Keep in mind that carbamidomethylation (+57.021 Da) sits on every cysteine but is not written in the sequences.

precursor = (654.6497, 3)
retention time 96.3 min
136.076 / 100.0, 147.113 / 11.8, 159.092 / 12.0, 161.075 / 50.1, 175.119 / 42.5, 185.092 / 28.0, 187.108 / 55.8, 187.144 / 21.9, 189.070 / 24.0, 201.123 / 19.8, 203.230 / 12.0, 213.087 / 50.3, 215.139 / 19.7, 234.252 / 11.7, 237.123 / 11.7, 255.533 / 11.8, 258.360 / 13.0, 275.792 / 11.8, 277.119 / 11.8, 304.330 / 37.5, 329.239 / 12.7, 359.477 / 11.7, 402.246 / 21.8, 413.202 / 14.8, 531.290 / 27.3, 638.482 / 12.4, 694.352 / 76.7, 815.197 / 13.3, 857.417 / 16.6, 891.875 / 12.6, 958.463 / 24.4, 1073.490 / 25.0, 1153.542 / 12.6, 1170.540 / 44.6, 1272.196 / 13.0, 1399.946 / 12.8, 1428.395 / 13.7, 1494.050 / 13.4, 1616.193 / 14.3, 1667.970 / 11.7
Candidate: GMEFLTIPDTYYENLR (prob. 99%)
Mods: none
Elemental formula: C89H132N20O28S
Calculated monoisotopic mass: 1960.9241 Da
Mass error: +1.6 ppm
Cleavages seen: 9 of 15
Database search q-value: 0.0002
Observed mass: 1960.927 Da
Stretches of unproven order: G1-M2, E3-I7, N14-L15
Fragment assignments: y1 = 175.12; y3 = 402.25; y4 = 531.29; y5 = 694.35; y6 = 857.42; y7 = 958.46; y8 = 1073.49; y9 = 1170.54; b2 = 189.07; a2 = 161.08; internal PD-28 = 185.09; internal LT-28 = 187.14; internal PD = 213.09; internal LT = 215.14; internal EF = 277.12; immonium Y = 136.08

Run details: Proteins were cut into peptides with trypsin. These spectra were measured on Q Exactive.